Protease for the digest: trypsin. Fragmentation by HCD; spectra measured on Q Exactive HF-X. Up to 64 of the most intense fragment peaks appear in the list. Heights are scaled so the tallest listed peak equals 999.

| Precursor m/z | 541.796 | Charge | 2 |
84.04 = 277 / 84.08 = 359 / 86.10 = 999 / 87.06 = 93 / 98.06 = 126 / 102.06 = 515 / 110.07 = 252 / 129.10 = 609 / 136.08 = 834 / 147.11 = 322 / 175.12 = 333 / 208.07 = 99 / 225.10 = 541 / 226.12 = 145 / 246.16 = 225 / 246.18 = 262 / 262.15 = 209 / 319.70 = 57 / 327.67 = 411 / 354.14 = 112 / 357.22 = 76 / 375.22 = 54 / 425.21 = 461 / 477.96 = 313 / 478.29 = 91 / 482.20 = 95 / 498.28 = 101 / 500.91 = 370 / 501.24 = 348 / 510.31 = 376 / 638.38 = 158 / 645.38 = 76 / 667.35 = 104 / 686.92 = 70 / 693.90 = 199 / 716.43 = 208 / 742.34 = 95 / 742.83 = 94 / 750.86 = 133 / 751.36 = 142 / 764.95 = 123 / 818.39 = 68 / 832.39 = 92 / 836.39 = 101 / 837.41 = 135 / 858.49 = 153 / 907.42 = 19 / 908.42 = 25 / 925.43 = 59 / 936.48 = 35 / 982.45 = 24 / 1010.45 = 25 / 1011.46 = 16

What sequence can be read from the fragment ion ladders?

The precursor appears at m/z 541.796 with charge 2+; its neutral mass is 1081.577 Da.

y series, reading in from the C-terminus, initial value water plus a proton (19.018):
y1 147.11: +128.09 = K
y2 246.18: +99.07 = V
y3 375.22: +129.04 = E
y(n) 858.49: +483.27 = a gap, not read here
Interval from the last y ion to the full peptide (MH+): 224.09 = maybe H + S; order not shown

b series from the N-terminal end, starting value H+ (1.007):
b2 225.10: +224.09 = maybe H + S; order not shown
b3 354.14: +129.04 = E
b4 482.20: +128.06 = Q
b(n) 837.41: +355.21 = a gap, not read here
b(n) 936.48: +99.07 = V
Difference between MH+ less water and the last b ion: 128.09 = K

Given the precursor mass, the b ion at 482.20 and the y ion at 375.22 break bonds that are 226.17 apart: maybe L/I + L/I

That gives <gap 224.09>EQ<gap 226.17>EVK; these steps do not settle the rest.

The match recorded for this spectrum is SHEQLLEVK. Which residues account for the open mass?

224.09 = SH (calculated 224.091)
226.17 = LL (calculated 226.168)
Total: 1081.577 Da calculated, 1081.577 Da from the precursor.

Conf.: very strong, 99%
Annotated peaks:
147.11 y1
246.18 y2
375.22 y3
858.49 y7
498.28 y8++
225.10 b2
354.14 b3
482.20 b4
837.41 b7
936.48 b8
129.10 y1-H2O
357.22 y3-H2O
84.04 imm. E-H2O
84.08 imm. K-NH3
86.10 imm. L/I
102.06 imm. E
110.07 imm. H